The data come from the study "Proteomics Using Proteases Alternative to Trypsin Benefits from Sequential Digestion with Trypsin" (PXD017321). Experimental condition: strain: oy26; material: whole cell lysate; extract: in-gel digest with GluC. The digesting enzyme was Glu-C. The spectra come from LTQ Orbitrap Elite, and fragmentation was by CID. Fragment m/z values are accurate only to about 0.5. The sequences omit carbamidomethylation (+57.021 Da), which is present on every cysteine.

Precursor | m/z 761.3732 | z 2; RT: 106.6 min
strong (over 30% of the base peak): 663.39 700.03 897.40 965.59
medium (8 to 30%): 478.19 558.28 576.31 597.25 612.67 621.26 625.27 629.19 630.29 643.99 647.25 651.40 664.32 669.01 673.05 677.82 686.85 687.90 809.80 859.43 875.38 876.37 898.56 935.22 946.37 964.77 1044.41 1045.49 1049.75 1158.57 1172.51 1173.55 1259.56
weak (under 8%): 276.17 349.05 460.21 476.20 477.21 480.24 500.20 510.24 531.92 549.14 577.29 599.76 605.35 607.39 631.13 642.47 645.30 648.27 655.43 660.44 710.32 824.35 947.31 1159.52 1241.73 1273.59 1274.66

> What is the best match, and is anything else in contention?
GYQKVSSFFQSLM
Est. probability: 99%

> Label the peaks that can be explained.
349.05,b3
477.21,b4
478.19,y4
558.28,b5-18
576.31,b5
577.29,b5 isotope
607.39,y5-18
625.27,y5
630.29,b11^2+
645.30,b6-18
651.40,y11^2+
663.39,b6
664.32,b6 isotope
686.85,b12^2+
859.43,y7
897.40,b8
898.56,b8 isotope
946.37,y8
947.31,y8 isotope
1044.41,b9
1045.49,y9
1172.51,b10
1173.55,y10
1259.56,b11

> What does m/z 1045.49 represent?
Ion y9 is the peak at m/z 1045.49: the last 9 residues (VSSFFQSLM), charge 1+.

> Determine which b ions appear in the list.
b3, b4, b5, b6, b8, b9, b10, b11 and b12.

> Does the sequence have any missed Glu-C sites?
Count: 0.

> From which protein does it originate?
Uncharacterized AIM2 family protein C30D10.14 (SPBC30D10.14, O14359), residues 237 to 249.